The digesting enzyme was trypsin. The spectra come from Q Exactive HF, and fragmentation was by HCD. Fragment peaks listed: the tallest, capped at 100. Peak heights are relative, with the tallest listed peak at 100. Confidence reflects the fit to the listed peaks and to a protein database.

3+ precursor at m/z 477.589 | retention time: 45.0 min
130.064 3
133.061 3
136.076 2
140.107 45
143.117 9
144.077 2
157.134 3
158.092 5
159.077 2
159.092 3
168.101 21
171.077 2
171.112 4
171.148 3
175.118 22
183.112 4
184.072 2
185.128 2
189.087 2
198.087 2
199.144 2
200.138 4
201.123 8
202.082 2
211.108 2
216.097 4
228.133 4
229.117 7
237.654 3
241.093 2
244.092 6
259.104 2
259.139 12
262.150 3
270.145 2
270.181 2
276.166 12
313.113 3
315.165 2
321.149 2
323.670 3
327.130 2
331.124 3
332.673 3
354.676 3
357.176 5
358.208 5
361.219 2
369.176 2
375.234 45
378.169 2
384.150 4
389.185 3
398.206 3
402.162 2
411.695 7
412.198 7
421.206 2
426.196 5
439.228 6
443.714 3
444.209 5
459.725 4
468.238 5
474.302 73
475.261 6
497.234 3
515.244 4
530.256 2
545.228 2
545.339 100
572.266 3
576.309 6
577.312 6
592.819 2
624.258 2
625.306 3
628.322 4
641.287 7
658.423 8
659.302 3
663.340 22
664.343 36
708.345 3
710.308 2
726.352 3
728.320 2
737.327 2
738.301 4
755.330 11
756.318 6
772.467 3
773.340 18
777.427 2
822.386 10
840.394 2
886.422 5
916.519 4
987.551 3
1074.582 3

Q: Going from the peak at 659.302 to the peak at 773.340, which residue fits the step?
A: Measured gap 114.038 versus residue mass 114.043: a match to asparagine (N).

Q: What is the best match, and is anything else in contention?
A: IDQSAGSNIAVVTR (99%)

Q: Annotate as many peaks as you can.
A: {"y1": 175.12, "y2": 276.17, "y3": 375.23, "y4": 474.30, "y4^2": 237.65, "y5": 545.34, "y6": 658.42, "y7": 772.47, "y9": 916.52, "y10": 987.55, "y11": 1074.58, "b2": 229.12, "b3": 357.18, "b4": 444.21, "b5": 515.24, "b6": 572.27, "b7": 659.30, "b8": 773.34, "b9": 886.42, "y1-17": 158.09, "y2-17": 259.14, "y3-17": 358.21, "y12-18^2": 592.82, "b2-18": 211.11, "b4-18": 426.20, "b5-18": 497.23, "b7-18": 641.29, "b8-18": 755.33, "b8-17": 756.32, "a2": 201.12, "AV-28 internal": 143.12, "IA-28 internal": 157.13, "SA internal": 159.08, "AV internal": 171.11, "VV-28 internal": 171.15, "SN-18 internal": 184.07, "IA internal": 185.13, "QS-18 internal": 198.09, "VV internal": 199.14, "NI-28 internal": 200.14, "SN internal": 202.08, "QS internal": 216.10, "NI internal": 228.13, "GSN-18 internal": 241.09, "DQ internal": 244.09, "GSN internal": 259.10, "AVV internal": 270.18, "DQS-18 internal": 313.11, "SNI internal": 315.17, "DQS internal": 331.12, "DQSA internal": 402.16}

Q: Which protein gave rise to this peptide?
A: Uncharacterized protein (NVIE_001500, A0A060HFG1), residues 302 to 315.

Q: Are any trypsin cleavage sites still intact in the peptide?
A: It has none.

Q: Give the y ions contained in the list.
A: y1, y2, y3, y4, y5, y6, y7, y9, y10 and y11.